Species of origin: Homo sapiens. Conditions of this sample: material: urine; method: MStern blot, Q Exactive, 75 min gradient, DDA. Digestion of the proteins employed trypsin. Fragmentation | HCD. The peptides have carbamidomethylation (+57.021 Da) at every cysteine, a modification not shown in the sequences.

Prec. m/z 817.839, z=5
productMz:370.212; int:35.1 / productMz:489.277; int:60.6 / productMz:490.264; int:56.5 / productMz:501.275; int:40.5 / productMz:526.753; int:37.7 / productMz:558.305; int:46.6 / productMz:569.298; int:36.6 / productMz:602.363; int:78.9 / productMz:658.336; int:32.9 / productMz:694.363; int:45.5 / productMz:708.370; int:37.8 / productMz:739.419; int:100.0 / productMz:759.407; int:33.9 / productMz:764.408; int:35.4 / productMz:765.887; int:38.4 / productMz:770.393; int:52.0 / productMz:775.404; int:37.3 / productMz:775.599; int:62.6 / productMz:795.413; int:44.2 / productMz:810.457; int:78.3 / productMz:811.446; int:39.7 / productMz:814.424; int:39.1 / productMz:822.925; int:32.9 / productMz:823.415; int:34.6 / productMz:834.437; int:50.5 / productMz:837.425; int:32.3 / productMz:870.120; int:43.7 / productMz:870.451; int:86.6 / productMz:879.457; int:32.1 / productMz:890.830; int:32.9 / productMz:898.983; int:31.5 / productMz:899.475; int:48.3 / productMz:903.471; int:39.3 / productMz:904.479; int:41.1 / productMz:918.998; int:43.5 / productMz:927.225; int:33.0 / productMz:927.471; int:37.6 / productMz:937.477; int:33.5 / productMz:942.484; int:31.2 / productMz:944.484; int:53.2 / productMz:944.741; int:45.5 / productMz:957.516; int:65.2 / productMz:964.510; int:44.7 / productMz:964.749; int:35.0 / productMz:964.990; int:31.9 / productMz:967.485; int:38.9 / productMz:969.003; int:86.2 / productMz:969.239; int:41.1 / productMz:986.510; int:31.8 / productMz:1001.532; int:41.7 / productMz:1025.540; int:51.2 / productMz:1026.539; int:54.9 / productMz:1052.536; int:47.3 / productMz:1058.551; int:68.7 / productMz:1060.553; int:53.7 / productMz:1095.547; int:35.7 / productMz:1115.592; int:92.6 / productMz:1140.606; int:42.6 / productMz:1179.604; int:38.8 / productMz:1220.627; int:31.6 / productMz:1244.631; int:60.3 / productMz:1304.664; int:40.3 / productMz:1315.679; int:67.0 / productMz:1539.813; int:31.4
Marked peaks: 489.277 [y4], 602.363 [y5], 739.419 [y6], 370.212 [y6++], 810.457 [y7], 957.516 [y8], 1115.592 [y10], 558.305 [y10++], 1244.631 [y11], 1315.679 [y12], 658.336 [y12++], 822.925 [y15++], 879.457 [y16++], 1304.664 [y24++], 870.120 [y24+++], 1026.539 [y28+++], 870.451 [y16-H2O++]
Rank 1: VLPAGLFAHTPCLVGLSLTHNQLETVAEGTFAHLSNLR with an M+1 precursor (confidence 90%)
Modifications: only the fixed ones
Formula: C183H291N51O53S
Monoisotopic mass: 4083.1364 Da
Explained intensity: 34%
Bond coverage: 12 of 37